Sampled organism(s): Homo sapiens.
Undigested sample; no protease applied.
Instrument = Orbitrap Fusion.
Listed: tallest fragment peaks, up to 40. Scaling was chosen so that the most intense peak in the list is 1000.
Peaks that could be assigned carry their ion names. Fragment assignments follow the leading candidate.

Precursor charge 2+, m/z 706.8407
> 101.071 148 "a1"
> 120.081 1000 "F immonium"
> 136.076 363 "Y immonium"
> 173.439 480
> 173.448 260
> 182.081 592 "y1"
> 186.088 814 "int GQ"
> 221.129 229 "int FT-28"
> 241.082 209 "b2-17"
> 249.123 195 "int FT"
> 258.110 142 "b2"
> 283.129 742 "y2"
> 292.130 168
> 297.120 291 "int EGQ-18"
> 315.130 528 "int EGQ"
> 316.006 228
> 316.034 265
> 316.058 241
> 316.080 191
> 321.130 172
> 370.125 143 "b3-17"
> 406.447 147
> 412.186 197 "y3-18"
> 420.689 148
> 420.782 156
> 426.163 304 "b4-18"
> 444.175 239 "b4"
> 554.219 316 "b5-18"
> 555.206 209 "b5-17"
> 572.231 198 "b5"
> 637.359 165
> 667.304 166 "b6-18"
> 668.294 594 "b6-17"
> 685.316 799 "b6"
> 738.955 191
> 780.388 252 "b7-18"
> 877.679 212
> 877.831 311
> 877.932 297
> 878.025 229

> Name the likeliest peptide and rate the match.
QEEGQLLGQFTY
Assignment confidence: 0.99

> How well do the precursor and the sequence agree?
theoretical_mz=706.8383; error=+3.5 ppm.